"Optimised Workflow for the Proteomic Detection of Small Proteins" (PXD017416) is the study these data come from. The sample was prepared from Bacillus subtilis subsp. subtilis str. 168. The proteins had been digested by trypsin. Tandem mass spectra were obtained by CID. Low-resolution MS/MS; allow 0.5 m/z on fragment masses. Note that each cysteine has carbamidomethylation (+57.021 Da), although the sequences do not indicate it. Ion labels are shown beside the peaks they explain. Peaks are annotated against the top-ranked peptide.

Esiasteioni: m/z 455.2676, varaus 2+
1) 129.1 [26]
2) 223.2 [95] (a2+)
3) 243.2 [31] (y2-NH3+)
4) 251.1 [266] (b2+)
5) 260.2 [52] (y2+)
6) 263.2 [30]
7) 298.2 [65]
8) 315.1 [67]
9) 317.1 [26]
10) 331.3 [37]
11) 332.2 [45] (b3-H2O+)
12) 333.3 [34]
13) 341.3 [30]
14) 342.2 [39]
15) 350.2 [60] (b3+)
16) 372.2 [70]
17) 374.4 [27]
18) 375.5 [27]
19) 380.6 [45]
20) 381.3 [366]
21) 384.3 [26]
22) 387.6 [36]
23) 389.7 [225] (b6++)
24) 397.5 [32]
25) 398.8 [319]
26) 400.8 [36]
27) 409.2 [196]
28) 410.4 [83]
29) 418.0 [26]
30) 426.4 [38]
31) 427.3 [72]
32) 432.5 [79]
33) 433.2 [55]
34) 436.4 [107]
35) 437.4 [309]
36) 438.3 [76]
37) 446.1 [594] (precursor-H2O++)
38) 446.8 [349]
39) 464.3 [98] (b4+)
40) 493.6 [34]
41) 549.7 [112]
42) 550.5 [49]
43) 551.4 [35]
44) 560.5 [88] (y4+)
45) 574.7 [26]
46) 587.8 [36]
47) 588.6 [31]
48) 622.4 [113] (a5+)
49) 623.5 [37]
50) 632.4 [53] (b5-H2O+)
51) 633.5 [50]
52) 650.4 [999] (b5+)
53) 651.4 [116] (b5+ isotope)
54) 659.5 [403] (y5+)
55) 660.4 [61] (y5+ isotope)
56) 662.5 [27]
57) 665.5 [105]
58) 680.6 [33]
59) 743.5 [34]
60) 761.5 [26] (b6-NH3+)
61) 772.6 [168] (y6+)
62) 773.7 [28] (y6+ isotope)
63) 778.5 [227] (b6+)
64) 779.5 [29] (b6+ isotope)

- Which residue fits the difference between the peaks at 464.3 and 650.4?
  They sit 186.1 apart, and that matches tryptophan (W) (residue mass 186.1).

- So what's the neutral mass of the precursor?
  Result 908.521 Da; calc: (m/z − 1.00728) × 2.

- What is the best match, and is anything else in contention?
  1. HLVNWKL, probability 99%

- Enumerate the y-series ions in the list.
  y2, y4, y5 and y6.